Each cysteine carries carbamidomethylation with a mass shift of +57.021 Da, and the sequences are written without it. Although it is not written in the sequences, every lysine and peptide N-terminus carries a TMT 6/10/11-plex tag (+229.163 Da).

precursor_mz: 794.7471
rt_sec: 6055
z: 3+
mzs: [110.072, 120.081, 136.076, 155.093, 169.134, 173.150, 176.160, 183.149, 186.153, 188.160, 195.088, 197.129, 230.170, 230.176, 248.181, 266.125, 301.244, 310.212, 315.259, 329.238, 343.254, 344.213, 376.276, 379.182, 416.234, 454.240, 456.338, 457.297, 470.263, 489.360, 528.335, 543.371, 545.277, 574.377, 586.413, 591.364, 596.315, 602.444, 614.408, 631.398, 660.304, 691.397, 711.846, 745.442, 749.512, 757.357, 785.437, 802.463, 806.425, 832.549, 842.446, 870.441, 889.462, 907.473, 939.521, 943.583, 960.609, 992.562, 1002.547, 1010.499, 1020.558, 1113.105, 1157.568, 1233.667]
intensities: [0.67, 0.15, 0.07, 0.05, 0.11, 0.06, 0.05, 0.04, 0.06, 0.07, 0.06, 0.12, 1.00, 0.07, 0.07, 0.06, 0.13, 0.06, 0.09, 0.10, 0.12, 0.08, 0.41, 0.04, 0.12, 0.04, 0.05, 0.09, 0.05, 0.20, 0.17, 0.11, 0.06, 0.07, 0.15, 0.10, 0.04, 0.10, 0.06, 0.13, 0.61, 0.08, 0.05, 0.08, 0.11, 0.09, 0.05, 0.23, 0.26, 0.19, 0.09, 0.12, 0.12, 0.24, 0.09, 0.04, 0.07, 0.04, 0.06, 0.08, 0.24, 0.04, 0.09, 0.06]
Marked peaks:
| m/z | ion |
|---|---|
| 110.072 | Imm-H |
| 120.081 | Imm-F |
| 230.170 | cleaved tag |
| 376.276 | y1 |
| 416.234 | b2 |
| 489.360 | y2 |
| 545.277 | b3 |
| 602.444 | y3 |
| 660.304 | b4 |
| 749.512 | y4 |
| 757.357 | b5 |
| 832.549 | y5-CH4SO |
| 842.446 | a6 |
| 870.441 | b6 |
| 960.609 | y6-CH4SO |
| 1010.499 | b8-CH4SO |
| 1157.568 | b9-CH4SO |
Plausible peptides:
* ADEDPIM[+15.9949]GFHQM[+15.9949]FLLK, very high, 99%
Modifications: oxidation on M7 and oxidation on M12; Elemental formula: C102[13C]8H170N22[15N]2O30S2; Monoisotopic mass: 2381.2165 Da; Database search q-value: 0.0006; Stretches of unproven order: A1-D2, M7-M12
Further peaks fit a co-eluting peptide: NLAYDTLPVLIHGNGPTK/3 at m/z 794.46, with b2 457.297, b3 528.335, y3 574.377, y4 631.398, b4 691.397, y5 745.442, y6 802.463, b5 806.425, b6 907.473, y7 939.521, b7 1020.558

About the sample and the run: Sample: Homo sapiens. Enzyme: trypsin. Instrument = Q Exactive HF; fragmentation = HCD.